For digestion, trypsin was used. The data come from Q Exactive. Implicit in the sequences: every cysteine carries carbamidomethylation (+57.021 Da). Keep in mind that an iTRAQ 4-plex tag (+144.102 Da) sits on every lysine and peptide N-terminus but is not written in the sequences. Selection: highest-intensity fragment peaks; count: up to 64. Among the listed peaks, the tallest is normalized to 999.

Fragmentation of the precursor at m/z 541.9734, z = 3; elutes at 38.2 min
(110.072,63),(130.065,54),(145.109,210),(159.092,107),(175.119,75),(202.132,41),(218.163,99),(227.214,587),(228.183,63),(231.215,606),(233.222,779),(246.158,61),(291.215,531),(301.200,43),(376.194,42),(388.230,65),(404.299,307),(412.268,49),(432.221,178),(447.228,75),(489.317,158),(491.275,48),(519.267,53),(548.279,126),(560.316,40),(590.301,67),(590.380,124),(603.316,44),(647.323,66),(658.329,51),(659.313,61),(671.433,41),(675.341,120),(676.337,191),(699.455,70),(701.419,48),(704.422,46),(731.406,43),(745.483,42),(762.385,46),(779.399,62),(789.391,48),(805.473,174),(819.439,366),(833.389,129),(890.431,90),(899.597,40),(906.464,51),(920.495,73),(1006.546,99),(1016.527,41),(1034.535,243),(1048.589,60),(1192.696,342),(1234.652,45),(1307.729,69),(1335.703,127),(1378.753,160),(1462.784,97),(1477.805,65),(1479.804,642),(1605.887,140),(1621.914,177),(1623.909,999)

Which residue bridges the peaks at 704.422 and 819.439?
The distance between the peaks is 115.017, which fits the residue mass of aspartate (D), 115.027.

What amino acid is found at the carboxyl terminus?
Lysine (K)

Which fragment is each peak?
y1 +K at 291.22, y2 +L at 404.30, y3 +W at 590.38, y5 +SQ at 805.47, y6 +D at 920.50, y7 +K at 1192.70, y8 +D at 1307.73, y9 +A at 1378.75, b1 +T at 246.16, b3 +AD at 432.22, b4 +K at 704.42, b5 +D at 819.44, b7 +SQ at 1034.54, y4-NH3 at 701.42, b7-H2O at 1016.53, a1 at 218.16, a7 at 1006.55, parent at 1623.91, imm. W at 159.09, tag ion at 145.11

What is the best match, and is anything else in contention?
TADKDSQWLK
Reliability: 0.99

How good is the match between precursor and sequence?
Computed m/z 541.9737, giving -0.6 ppm error.

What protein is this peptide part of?
Lipoprotein (gna1946, Q9K360), residues 245 to 254.

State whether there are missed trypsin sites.
No cut occurred after K4, so the count is 1.